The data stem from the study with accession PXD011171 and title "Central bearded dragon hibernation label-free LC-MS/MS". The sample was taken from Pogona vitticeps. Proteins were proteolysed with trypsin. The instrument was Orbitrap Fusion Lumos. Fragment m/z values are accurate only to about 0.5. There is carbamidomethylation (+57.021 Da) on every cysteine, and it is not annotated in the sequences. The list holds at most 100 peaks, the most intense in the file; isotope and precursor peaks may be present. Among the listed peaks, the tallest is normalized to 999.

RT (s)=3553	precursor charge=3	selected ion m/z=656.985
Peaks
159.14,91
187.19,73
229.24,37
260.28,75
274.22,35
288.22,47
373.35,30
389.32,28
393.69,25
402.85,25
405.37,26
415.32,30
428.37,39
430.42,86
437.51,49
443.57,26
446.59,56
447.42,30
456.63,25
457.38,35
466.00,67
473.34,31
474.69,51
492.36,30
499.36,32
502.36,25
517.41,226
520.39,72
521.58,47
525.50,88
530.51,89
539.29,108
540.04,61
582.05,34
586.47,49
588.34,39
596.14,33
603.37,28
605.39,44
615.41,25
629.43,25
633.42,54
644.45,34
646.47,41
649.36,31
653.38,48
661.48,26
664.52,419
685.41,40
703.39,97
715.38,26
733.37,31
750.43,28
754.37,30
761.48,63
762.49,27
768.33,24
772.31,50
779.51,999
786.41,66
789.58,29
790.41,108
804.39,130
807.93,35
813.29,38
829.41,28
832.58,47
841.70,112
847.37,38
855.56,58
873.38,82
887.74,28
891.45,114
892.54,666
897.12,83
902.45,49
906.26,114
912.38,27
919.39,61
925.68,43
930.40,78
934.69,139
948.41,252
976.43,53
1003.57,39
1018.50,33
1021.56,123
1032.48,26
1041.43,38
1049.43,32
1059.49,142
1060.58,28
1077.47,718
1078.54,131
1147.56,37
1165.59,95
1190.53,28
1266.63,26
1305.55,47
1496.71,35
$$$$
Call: TGEGKDDTSGELDFSGLLK [near certain]
PTMs: none | Elemental formula: C83H133N21O34 | Monoisotopic mass: 1967.9324 Da | Matched intensity: 68% | Bonds covered: 16 of 18 | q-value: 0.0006 | Protein: Myosin-binding protein C, fast-type isoform X1 (MYBPC2, A0A6J0UT60) | Measured neutral mass: 1967.933 Da | Order taken from the database: G4-K5, L18-K19
Fragment annotation: y(2) (260.28); y(3) (373.35); y(4) (430.42); y(5) (517.41); y(6) (664.52); y(7) (779.51); y(8) (892.54); y(9) (1021.56); y(11) (1165.59); y(12) (1266.63); y(14) (1496.71); y(16)(2+) (841.70); y(17)(2+) (906.26); y(18)(2+) (934.69); b(2) (159.14); b(3) (288.22); b(5) (473.34); b(6) (588.34); b(7) (703.39); b(8) (804.39); b(9) (891.45); b(10) (948.41); b(11) (1077.47); b(11)(2+) (539.29); b(12) (1190.53); b(13) (1305.55); b(13)(2+) (653.38); b(17)(2+) (855.56); y(5)-18 (499.36); y(6)-18 (646.47); y(17)-18(2+) (897.12); b(8)-18 (786.41); b(9)-18 (873.38); b(10)-18 (930.40); b(11)-18 (1059.49); b(11)-18(2+) (530.51)